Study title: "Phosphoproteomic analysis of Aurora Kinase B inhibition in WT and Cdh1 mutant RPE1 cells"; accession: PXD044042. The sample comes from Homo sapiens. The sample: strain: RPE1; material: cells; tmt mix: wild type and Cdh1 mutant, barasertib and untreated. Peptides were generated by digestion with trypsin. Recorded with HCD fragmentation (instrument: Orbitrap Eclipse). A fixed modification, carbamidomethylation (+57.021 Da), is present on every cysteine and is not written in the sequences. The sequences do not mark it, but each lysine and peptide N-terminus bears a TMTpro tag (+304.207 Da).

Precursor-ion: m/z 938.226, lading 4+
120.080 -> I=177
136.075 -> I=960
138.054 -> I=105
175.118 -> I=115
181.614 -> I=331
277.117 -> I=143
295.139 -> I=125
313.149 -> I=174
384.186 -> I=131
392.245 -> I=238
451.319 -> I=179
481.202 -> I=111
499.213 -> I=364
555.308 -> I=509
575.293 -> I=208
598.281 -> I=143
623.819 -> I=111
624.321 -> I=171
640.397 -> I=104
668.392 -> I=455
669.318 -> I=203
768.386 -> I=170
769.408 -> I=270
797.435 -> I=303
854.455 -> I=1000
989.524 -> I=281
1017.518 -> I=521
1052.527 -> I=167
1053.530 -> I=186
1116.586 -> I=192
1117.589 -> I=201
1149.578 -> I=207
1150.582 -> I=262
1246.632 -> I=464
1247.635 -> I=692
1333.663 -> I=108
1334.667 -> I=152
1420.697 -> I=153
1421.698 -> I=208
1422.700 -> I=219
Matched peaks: 854.455 = b5; 136.075 = Y immonium; 1247.635 = y11 iso1; 1017.518 = b6; 555.308 = b2; 1246.632 = y11; 668.392 = b3; 499.213 = int(PSQAD); 797.435 = b4; 989.524 = a6; 769.408 = y6; 1150.582 = y10 iso1; 392.245 = b1; 1422.700 = y13 iso2; 575.293 = y10²⁺; 1421.698 = y13 iso1; 1149.578 = y10; 1117.589 = b7 iso1; 1116.586 = b7; 1053.530 = y9 iso1; 120.080 = F immonium; 313.149 = int(PSQ); 1052.527 = y9; 1420.697 = y13; 1334.667 = y12 iso1; 598.281 = int(PSQADV); 277.117 = int(FE); 384.186 = int(PSQA); 295.139 = int(PSQ-H2O); 175.118 = y1; 623.819 = y11²⁺; 1333.663 = y12; 640.397 = a3
Leading candidate: SYIEGYVPSQADVAVFEAVSSPPPADLCHALR (high)
Modifications: only the fixed ones; Monoisotopic mass: 3748.8732 Da; Taxon: Homo sapiens; Residues the ladder does not order: P8-V19, P24-D26, L27-L31